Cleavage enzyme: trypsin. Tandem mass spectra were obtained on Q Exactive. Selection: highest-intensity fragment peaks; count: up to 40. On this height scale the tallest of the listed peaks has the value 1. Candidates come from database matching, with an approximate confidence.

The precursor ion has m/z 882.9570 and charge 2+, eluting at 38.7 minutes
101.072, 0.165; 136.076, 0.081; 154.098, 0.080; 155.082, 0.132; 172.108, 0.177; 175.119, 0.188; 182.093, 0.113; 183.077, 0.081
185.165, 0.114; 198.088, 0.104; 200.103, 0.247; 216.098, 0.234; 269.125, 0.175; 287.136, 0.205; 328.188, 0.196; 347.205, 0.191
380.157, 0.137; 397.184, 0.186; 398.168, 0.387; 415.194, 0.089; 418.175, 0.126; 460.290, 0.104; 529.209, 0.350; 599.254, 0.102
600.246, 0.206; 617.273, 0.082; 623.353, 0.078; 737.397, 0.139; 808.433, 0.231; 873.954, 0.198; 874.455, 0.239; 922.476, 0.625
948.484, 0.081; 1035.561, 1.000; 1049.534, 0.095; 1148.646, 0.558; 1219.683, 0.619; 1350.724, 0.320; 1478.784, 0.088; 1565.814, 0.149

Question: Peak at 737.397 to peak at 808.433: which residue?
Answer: It works out to 71.036, which fits alanine (A) (residue mass 71.037).

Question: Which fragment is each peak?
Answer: 175.119: y(1), 347.205: y(3), 460.290: y(4), 623.353: y(5), 737.397: y(6), 808.433: y(7), 922.476: y(8), 1035.561: y(9), 1148.646: y(10), 1219.683: y(11), 1350.724: y(12), 1478.784: y(13), 1565.814: y(14), 200.103: b(2), 287.136: b(3), 415.194: b(4), 617.273: b(6), 182.093: b(2)-H2O, 183.077: b(2)-NH3, 269.125: b(3)-H2O, 397.184: b(4)-H2O, 398.168: b(4)-NH3, 529.209: b(5)-NH3, 600.246: b(6)-NH3, 101.072: a(1), 172.108: a(2), 873.954: precursor-H2O 2+, 198.088: internal SQ-H2O, 216.098: internal SQ, 418.175: internal ASQM, 136.076: Y immonium, 874.455: precursor-H2O 2+ iso1

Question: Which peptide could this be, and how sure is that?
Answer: QASQMAILNANYIATR [near certain]

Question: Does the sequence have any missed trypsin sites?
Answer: There are none.

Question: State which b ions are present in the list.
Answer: b2, b3, b4 and b6.